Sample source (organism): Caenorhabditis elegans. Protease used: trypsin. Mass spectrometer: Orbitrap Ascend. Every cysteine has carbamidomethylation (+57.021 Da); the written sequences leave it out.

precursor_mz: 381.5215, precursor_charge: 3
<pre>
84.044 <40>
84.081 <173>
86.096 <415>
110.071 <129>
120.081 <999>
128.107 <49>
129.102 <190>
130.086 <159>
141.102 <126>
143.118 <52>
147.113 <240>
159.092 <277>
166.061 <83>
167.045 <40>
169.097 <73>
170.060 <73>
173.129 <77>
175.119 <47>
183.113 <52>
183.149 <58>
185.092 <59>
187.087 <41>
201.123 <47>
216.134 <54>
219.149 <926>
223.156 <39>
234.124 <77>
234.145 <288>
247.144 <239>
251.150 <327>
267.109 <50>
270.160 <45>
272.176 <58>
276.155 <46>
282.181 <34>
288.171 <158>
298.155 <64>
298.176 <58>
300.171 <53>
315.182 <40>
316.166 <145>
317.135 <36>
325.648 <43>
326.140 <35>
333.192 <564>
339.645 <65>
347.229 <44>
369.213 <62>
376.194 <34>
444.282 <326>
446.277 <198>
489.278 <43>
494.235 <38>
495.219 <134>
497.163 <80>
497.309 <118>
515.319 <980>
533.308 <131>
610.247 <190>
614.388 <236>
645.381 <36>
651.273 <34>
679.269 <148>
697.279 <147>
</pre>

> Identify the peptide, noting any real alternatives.
IHQ[+0.9840]DDSLWK - high

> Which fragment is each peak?
* 333.192 = y2
* 86.096 = L/I immonium
* 251.150 = b2
* 159.092 = W immonium
* 147.113 = y1
* 446.277 = y3
* 129.102 = y1-H2O
* 610.247 = b5
* 84.081 = K-NH3 immonium
* 130.086 = y1-NH3
* 679.269 = b6-H2O
* 697.279 = b6
* 316.166 = y2-NH3
* 495.219 = b4
* 533.308 = y4
* 110.071 = H immonium
* 497.163 = internal HQ[+0.9840]DD
* 315.182 = y2-H2O
* 223.156 = a2

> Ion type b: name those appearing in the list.
b2, b4, b5 and b6.